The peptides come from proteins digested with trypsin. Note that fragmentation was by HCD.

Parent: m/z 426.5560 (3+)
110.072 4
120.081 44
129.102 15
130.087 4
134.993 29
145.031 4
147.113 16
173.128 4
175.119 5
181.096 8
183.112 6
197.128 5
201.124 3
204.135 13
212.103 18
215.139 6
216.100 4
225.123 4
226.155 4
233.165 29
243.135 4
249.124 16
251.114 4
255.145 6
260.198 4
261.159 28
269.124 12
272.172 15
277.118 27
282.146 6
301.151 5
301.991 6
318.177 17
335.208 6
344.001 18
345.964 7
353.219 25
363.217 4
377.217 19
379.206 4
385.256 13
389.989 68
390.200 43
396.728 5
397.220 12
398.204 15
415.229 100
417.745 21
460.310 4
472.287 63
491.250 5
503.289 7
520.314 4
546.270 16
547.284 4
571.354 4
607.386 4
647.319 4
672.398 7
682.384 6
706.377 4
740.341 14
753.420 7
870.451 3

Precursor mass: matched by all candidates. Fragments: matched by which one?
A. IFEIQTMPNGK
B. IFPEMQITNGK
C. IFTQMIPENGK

A. Match counts for b and y ions: 9 for A, 4 for B and 4 for C.

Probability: 0.99
Peak annotations:
F immonium	120.08
y(1)-H2O	129.10
y(1)-NH3	130.09
y(1)	147.11
y(2)	204.14
a(2)	233.17
b(2)	261.16
internal PNG	269.12
y(3)-NH3	301.15
y(3)	318.18
b(3)	390.20
y(4)-H2O	397.22
y(4)-NH3	398.20
y(4)	415.23
b(4)	503.29
y(5)	546.27
y(6)	647.32
y(8)-H2O	870.45